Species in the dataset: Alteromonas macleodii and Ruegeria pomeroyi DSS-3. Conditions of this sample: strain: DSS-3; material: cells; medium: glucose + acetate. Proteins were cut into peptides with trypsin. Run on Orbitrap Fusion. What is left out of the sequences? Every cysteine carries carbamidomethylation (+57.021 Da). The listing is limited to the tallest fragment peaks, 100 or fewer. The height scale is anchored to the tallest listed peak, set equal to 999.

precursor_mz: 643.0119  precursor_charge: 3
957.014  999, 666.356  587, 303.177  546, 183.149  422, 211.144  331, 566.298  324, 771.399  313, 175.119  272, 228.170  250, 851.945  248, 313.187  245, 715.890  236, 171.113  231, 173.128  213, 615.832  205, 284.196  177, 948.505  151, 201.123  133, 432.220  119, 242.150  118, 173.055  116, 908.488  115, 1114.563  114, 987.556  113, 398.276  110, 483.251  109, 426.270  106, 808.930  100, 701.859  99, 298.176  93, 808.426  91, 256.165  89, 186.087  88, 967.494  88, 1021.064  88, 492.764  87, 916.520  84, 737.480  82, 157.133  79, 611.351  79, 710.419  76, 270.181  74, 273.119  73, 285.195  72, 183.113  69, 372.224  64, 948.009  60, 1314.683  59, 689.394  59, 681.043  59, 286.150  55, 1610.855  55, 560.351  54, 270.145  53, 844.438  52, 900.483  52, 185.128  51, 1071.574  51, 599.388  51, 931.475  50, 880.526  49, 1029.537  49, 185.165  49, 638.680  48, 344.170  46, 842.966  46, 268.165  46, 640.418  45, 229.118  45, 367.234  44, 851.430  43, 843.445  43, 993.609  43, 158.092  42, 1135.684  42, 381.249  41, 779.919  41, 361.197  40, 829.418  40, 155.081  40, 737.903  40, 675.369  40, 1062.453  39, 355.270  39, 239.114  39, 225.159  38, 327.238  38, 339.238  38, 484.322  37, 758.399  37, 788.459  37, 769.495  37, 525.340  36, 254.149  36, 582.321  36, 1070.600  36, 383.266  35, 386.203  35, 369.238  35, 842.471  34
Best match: DGAPISGQTIAGAVEGSLKR, 90%
Formula: C81H139N25O29 | Monoisotopic mass: 1926.0171 Da | Share of listed intensity explained: 8% | Bonds covered: 8 of 19 | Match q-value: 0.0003 | Protein: Oxidoreductase, aldo/keto reductase family (SPO1433, Q5LTI1) | Position in protein: 100-119
Matched peaks: [(175.119, "y1"), (173.055, "b2"), (987.556, "y10"), (916.520, "y9"), (689.394, "y6"), (560.351, "y5"), (842.966, "y17²⁺ 13C"), (158.092, "y1-NH3"), (788.459, "y7"), (842.471, "y17²⁺")]